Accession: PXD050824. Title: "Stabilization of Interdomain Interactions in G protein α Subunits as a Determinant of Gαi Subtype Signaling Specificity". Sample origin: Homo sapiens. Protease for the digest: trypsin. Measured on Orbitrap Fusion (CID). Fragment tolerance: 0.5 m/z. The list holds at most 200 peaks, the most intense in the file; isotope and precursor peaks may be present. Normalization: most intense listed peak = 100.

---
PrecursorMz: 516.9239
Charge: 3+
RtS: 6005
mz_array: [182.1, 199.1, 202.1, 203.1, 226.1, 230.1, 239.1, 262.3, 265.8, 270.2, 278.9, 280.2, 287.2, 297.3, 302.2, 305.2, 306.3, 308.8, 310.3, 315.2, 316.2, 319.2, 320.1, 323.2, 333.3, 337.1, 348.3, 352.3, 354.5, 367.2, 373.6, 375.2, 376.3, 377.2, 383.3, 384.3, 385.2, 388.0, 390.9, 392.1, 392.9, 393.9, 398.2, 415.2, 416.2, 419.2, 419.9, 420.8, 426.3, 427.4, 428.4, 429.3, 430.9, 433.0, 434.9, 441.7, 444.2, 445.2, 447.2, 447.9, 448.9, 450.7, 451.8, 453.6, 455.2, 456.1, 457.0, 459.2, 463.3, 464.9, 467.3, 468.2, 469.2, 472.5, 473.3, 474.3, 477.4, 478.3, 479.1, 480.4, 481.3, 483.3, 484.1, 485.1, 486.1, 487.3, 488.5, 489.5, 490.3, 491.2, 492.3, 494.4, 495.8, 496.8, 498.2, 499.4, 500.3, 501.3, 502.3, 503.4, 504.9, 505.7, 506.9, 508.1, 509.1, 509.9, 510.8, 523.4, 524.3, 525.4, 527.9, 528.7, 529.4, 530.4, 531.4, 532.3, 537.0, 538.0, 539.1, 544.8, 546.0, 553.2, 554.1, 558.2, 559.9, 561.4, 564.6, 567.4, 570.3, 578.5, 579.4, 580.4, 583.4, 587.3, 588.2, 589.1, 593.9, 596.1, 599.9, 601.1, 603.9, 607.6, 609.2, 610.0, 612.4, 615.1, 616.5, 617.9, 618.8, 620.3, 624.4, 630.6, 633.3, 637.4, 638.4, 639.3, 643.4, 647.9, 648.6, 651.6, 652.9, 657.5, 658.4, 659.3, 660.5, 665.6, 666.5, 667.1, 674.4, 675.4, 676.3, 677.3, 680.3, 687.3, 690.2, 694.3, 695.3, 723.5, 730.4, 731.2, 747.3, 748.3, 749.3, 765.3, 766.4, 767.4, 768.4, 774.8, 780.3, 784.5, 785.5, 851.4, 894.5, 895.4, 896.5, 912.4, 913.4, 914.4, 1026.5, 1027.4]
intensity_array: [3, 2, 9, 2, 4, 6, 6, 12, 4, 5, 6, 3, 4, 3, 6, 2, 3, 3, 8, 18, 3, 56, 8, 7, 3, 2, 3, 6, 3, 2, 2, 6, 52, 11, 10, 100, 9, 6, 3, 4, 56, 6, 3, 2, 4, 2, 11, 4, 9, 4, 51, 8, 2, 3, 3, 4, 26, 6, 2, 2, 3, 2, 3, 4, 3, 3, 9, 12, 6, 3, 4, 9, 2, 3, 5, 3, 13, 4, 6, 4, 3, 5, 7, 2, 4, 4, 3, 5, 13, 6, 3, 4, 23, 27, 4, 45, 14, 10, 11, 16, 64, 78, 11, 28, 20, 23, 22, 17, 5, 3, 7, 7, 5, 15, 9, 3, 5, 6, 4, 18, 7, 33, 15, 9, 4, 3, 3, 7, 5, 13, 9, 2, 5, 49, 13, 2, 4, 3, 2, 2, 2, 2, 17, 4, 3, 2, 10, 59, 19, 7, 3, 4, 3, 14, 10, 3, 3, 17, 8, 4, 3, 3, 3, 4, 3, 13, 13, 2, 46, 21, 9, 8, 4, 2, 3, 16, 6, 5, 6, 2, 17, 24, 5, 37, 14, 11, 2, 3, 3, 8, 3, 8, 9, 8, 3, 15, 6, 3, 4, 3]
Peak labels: 202.1 b2, 315.2 b3, 319.2 y3++, 376.3 y1, 377.2 y1 iso1, 383.3 b7++, 392.9 y4++, 426.3 b4-H2O, 428.4 y5++, 444.2 b4, 445.2 b4 iso1, 457.0 b8++, 504.9 b9-H2O++, 509.9 y6++, 523.4 y2, 524.3 y2 iso1, 553.2 y7++, 587.3 b10++, 617.9 y8++, 637.4 y3, 674.4 y9++, 694.3 b6, 695.3 b6 iso1, 765.3 b7, 766.4 b7 iso1, 784.5 y4, 785.5 y4 iso1, 912.4 b8, 913.4 b8 iso1, 1026.5 b9, 1027.4 b9 iso1
Top candidate: NSLESYAFNM(ox)K(tmt) (confidence 99%)
Mods: oxidation on M10 and a TMT 6/10/11-plex tag on K11
Error: +0.4 ppm
Share of listed intensity explained: 37%
Bonds covered: 9 of 10
Protein's organism: Homo sapiens
Observed mass: 1547.750 Da